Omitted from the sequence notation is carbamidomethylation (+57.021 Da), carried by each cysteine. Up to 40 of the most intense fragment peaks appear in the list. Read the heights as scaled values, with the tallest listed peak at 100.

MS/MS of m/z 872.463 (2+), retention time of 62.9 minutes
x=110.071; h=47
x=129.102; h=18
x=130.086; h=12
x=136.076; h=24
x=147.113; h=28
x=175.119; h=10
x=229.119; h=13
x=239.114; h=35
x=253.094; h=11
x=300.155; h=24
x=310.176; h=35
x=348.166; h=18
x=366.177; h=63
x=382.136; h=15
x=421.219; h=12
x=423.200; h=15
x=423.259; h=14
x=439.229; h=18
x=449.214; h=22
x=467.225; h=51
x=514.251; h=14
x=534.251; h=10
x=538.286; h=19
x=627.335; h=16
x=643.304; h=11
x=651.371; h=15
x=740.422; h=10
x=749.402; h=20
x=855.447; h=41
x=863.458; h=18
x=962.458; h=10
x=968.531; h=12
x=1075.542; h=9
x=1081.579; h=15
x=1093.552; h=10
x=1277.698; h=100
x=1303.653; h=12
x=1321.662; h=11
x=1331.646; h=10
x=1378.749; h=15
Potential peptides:
* LDHTPVTSEILDIYK, 0.99
Monoisotopic mass: 1742.9091 Da
Matched intensity: 80%
Bond coverage: 9 of 14
Protein: Ribonuclease J (rnj, A0A857DIE5)
Location: 164-178
Taxon: Dehalobacter restrictus
Order taken from the database: L1-D2, P5-V6, T7-I10
Assignments: {"y1+": 147.11, "y2+": 310.18, "y3+": 423.26, "y4+": 538.29, "y5+": 651.37, "y9+": 1081.58, "y11+": 1277.70, "y12+": 1378.75, "b2+": 229.12, "b3+": 366.18, "b4+": 467.23, "b10+": 1093.55, "b12+": 1321.66, "y1-H2O+": 129.10, "y1-NH3+": 130.09, "y13-H2O++": 749.40, "b3-H2O+": 348.17, "b4-H2O+": 449.21, "b9-H2O+": 962.46, "b10-H2O+": 1075.54, "b12-H2O+": 1303.65, "a4+": 439.23, "precursor-H2O++": 863.46, "HT internal": 239.11, "DH internal": 253.09, "PVTSE internal": 514.25, "PVTSEI internal": 627.34, "immonium H": 110.07, "immonium Y": 136.08}

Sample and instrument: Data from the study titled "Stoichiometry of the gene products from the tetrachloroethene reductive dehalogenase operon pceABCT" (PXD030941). The material is from Dehalobacter restrictus. The digesting enzyme was trypsin. Mass spectrometer Orbitrap Exploris 480, fragmentation HCD.